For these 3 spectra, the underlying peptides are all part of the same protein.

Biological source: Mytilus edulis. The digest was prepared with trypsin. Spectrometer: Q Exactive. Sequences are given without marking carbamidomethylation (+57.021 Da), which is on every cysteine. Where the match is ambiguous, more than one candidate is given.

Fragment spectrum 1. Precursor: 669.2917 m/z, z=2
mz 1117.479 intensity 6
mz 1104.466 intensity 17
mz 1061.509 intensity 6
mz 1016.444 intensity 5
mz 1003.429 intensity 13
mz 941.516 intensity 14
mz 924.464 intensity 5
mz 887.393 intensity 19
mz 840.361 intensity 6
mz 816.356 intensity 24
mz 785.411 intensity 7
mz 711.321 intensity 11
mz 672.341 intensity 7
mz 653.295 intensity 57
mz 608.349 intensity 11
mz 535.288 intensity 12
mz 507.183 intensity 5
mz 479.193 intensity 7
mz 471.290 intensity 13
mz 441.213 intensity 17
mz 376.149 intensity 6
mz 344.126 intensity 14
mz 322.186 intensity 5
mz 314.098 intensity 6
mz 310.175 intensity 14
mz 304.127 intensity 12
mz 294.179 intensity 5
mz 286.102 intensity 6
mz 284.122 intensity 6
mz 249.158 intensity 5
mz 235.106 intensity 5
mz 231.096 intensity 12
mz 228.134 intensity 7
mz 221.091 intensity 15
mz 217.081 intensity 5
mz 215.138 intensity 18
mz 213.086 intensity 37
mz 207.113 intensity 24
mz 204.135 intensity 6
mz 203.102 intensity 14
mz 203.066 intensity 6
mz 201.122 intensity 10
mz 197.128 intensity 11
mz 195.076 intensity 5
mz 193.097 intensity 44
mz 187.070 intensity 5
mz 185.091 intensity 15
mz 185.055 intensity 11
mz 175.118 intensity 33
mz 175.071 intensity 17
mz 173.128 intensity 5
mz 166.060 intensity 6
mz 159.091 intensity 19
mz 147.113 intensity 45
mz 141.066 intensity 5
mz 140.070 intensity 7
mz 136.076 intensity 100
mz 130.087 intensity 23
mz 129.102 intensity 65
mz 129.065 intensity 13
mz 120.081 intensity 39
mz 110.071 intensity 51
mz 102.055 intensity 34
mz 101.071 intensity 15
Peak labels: 147.11 (y1 +K), 310.18 (y2 +Y), 441.21 (y3 +M), 653.30 (y5 +PD), 816.36 (y6 +Y), 887.39 (y7 +A), 1016.44 (y8 +E), 1117.48 (y9 +T), 221.09 (b2 +GY), 129.10 (y1-H2O), 130.09 (y1-NH3), 304.13 (b3-H2O), 193.10 (a2), 344.13 (int. PDM), 376.15 (int. YPD), 102.06 (Imm-E), 136.08 (Imm-Y)
Assignment: GYTEAYPDMYK (confidence 0.99)

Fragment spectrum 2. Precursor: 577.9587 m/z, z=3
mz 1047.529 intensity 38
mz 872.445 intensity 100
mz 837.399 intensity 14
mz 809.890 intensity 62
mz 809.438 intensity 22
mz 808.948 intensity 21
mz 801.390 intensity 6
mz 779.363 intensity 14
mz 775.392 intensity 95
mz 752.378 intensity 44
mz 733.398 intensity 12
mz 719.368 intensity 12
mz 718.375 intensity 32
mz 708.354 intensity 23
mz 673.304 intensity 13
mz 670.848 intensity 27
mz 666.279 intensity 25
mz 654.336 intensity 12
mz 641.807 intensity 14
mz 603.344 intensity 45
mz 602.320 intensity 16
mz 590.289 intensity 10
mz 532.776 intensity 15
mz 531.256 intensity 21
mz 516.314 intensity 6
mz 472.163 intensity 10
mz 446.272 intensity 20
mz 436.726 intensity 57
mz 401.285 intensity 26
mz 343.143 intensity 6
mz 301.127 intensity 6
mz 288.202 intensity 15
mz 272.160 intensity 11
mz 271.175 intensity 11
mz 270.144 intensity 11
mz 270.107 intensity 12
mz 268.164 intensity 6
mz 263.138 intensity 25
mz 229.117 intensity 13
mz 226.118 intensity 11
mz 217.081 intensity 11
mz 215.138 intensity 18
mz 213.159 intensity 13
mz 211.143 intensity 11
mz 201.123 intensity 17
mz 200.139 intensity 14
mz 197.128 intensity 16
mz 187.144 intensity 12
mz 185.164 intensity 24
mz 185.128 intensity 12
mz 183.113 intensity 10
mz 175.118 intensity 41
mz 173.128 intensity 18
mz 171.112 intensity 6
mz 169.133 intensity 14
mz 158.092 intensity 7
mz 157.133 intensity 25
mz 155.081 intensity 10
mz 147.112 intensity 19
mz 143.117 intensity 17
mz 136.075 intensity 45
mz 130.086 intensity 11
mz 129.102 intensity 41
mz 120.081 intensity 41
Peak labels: 175.12 (y1 +R), 288.20 (y2 +L), 446.27 (y4 +SA), 708.35 (y6 +MM), 837.40 (y7 +E), 1047.53 (y9 +PL), 602.32 (y10++ +R), 670.85 (y11++ +H), 752.38 (y12++ +Y), 809.89 (y13++ +D), 229.12 (b2 +ID), 158.09 (y1-NH3), 271.18 (y2-NH3), 201.12 (a2), 272.16 (int. SAL), 136.08 (Imm-Y)
Assignment: IDYHRPLEMMSALR (confidence 0.99)

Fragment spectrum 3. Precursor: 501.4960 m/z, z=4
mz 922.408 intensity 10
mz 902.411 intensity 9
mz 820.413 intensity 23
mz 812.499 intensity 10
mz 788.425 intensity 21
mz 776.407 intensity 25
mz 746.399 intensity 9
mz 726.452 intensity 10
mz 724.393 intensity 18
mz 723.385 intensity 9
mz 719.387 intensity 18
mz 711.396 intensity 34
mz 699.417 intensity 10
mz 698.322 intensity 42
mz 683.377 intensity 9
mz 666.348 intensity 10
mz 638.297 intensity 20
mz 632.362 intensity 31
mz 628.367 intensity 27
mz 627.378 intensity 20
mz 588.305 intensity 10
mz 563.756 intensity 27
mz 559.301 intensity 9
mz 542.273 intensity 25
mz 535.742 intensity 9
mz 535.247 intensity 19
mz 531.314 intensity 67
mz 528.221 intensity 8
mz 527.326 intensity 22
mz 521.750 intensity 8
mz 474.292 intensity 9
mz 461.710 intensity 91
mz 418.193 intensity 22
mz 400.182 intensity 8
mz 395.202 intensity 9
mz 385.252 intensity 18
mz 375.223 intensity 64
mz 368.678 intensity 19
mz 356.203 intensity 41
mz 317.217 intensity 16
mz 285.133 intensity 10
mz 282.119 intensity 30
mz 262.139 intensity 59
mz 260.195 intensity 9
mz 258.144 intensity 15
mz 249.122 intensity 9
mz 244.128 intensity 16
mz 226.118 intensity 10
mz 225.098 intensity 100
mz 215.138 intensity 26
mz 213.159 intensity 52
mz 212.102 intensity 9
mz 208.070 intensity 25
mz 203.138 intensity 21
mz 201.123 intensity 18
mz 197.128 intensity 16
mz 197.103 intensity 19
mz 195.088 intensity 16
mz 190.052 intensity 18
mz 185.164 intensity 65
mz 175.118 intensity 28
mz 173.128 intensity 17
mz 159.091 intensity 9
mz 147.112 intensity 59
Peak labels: 147.11 (y1 +K), 262.14 (y2 +D), 375.22 (y3 +L), 474.29 (y4 +V), 531.31 (y5 +G), 632.36 (y6 +T), 719.39 (y7 +S), 776.41 (y8 +G), 225.10 (b2 +SH), 282.12 (b3 +G), 395.20 (b4 +I), 542.27 (b5 +F), 368.68 (b7++ +HG), 922.41 (b9 +AD), 461.71 (b9++), 535.25 (b10++ +F), 563.76 (b11++ +G), 244.13 (y2-H2O), 197.10 (a2), 185.16 (int. VL-CO), 195.09 (int. HG), 213.16 (int. VL), 258.14 (int. TGV), 285.13 (int. FH)
Assignment: SHGIFHGADFGTGSTGVLDK (confidence 0.99)

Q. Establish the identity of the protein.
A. CPD (MEDL_19224, A0A8S3RAL8).